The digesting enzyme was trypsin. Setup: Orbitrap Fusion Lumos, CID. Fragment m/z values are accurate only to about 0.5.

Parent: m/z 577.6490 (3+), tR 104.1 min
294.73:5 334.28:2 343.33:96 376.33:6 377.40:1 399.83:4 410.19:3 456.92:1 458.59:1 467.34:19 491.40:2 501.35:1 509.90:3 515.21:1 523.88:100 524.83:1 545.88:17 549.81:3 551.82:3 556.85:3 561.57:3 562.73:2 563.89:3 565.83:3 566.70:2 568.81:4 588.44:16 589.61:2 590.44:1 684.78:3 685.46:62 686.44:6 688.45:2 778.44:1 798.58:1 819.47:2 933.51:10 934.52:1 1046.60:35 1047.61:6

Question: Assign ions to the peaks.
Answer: 294.73 [y3²⁺] | 343.33 [y4²⁺] | 376.33 [y1] | 377.40 [y1 M+1] | 399.83 [y5²⁺] | 410.19 [b5²⁺] | 467.34 [b6²⁺] | 491.40 [y2] | 523.88 [b7²⁺] | 588.44 [y3] | 589.61 [y3 M+1] | 685.46 [y4] | 686.44 [y4 M+1] | 688.45 [b4] | 798.58 [y5] | 819.47 [b5] | 933.51 [b6] | 934.52 [b6 M+1] | 1046.60 [b7] | 1047.61 [b7 M+1]

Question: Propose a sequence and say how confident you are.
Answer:
  [TMT6plex]-ALNC[Carbamidomethyl]MNLPPDK[TMT6plex] [confident]